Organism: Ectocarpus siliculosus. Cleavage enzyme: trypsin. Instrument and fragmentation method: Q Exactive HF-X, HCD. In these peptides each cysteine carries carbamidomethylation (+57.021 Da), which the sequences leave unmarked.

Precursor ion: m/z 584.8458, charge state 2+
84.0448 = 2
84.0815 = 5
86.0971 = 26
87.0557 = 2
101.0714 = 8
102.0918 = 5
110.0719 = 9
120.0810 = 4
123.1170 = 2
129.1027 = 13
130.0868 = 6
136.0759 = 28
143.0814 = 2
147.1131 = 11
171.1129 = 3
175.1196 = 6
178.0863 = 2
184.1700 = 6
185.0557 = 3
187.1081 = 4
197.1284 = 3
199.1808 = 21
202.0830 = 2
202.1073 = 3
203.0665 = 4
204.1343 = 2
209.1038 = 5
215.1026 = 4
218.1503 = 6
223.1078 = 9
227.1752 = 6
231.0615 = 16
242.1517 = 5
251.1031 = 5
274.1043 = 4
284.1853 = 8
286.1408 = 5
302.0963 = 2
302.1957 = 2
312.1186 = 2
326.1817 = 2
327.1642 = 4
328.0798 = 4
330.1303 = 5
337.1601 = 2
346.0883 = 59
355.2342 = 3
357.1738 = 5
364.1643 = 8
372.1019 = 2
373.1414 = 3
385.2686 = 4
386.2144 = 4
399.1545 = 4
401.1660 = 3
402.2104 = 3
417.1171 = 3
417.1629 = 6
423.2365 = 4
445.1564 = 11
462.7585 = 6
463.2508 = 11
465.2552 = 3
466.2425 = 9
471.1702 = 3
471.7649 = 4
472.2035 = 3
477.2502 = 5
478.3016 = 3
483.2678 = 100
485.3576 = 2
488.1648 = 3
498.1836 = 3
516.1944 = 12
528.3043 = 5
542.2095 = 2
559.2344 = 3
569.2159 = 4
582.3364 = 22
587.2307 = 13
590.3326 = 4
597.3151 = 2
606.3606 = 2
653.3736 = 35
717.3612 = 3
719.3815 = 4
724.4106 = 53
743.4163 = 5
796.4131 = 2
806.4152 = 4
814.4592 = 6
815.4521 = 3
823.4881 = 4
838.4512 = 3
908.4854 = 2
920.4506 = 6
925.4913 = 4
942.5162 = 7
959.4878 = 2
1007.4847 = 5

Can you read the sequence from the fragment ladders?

The 2+ precursor ion, m/z 584.8458, has neutral mass 1167.677 Da.

With water plus a proton (19.018) as the starting point, the y ladder from the C-terminus reads:
y1 147.1131: +128.0953 = K
y2 218.1503: +71.0372 = A
y4 478.3016: +260.1513 = a gap that fits F + L/I (order open)
y5 606.3606: +128.0590 = Q
y6 743.4163: +137.0557 = H
y7 814.4592: +71.0429 = A
y8 942.5162: +128.0570 = Q
Gap from the last y ion to MH+: 226.17 = a mass that would fit L/I + L/I

Reading from the N-terminal end, the b series starts at a proton (1.007):
b2 227.1752: +226.1679 = a mass that would fit L/I + L/I
b3 355.2342: +128.0590 = Q
b ion 838.4512: +483.2170 = a stretch that the mass alone does not identify
Difference between MH+ less water and the last b ion: 312.22 = a stretch that the mass alone does not identify

The complement of y 478.3016 lies 147.06 from b 838.4512: F
The complement of y 218.1503 lies 113.09 from b 838.4512: L/I

Result: <gap 226.1679>QAHQFLAK, incomplete where a mass is shown. Leu and Ile weigh the same, so both are written L.

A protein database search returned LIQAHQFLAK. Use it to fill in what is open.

The gap of 226.1679 is LI, calculated 226.168.
The peptide's calculated mass is 1167.676 Da.

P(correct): 0.99
Annotated peaks: 84.0448 [imm(Q-NH3)], 84.0815 [imm(K-NH3)], 86.0971 [imm(L/I)], 101.0714 [imm(Q)], 110.0719 [imm(H)], 120.0810 [imm(F)], 129.1027 [y1-H2O], 130.0868 [y1-NH3], 147.1131 [y1], 199.1808 [a2], 218.1503 [y2], 227.1752 [b2], 355.2342 [b3], 463.2508 [y8-NH3++], 471.7649 [y8++], 478.3016 [y4], 528.3043 [y9++], 606.3606 [y5], 743.4163 [y6], 814.4592 [y7], 838.4512 [b7], 925.4913 [y8-NH3], 942.5162 [y8]
Another precursor seems to contribute: DDDVAAVPPGGR/2 at m/z 584.78, with 175.1196 [y1], 231.0615 [b2], 346.0883 [b3], 386.2144 [y4], 445.1564 [b4], 483.2678 [y5], 516.1944 [b5], 582.3364 [y6], 587.2307 [b6], 653.3736 [y7], 724.4106 [y8]